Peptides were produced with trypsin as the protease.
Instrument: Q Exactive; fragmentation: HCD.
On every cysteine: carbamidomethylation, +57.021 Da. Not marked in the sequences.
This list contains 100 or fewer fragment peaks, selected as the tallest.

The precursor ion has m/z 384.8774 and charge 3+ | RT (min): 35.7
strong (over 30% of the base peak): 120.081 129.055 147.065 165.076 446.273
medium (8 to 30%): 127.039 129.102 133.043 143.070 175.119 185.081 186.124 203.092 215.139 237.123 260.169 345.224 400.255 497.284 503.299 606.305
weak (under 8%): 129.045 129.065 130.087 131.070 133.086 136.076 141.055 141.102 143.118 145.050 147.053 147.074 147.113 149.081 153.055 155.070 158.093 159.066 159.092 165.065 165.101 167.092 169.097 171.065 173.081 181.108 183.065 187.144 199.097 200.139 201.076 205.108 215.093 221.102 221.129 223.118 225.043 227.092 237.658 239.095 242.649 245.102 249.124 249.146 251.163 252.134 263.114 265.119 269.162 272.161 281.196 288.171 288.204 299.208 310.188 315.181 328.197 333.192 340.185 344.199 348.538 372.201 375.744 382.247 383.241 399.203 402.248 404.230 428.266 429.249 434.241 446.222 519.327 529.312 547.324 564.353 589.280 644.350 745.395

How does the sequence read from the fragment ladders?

For precursor m/z 384.8774 and charge 3+: neutral mass 1151.610 Da.

With water plus a proton (19.018) as the starting point, the y ladder from the C-terminus reads:
y1 175.119: +156.101 = R
y2 288.204: +113.085 = L/I
y3 345.224: +57.020 = G
y4 446.273: +101.049 = T
y5 606.305: +160.032 = C(+57.02)
Last y -> MH+ (whole peptide): 546.31 = a gap, not read here

Start at 1.007 (a proton) and follow the b series from the N-terminus:
b2 186.124: +185.117 = a gap, perhaps G + K
b3 299.208: +113.084 = L/I
b4 400.255: +101.047 = T
b5 547.324: +147.069 = F

Combined: (185.117 Da)LTFCTGLR. These steps give only the mass of each gap. Leu and Ile weigh the same, so both are written L.

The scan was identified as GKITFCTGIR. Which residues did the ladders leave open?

GK accounts for the 185.117 gap (calc. 185.116).
Whole peptide: calculated 1151.612 Da, measured 1151.610.

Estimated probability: 0.99
Matched peaks:
- y1, 175.12
- y2, 288.20
- y3, 345.22
- y4, 446.27
- y5, 606.31
- b2, 186.12
- b3, 299.21
- b4, 400.26
- b5, 547.32
- y1-NH3, 158.09
- y3-NH3, 328.20
- y4-H2O, 428.27
- y4-NH3, 429.25
- y5-NH3, 589.28
- b2-NH3, 169.10
- b3-H2O, 281.20
- b3-H2O²⁺, 141.10
- b4-H2O, 382.25
- b5-H2O, 529.31
- a5, 519.33
- int. TGI, 272.16
- immonium F, 120.08
- immonium C(cam), 133.04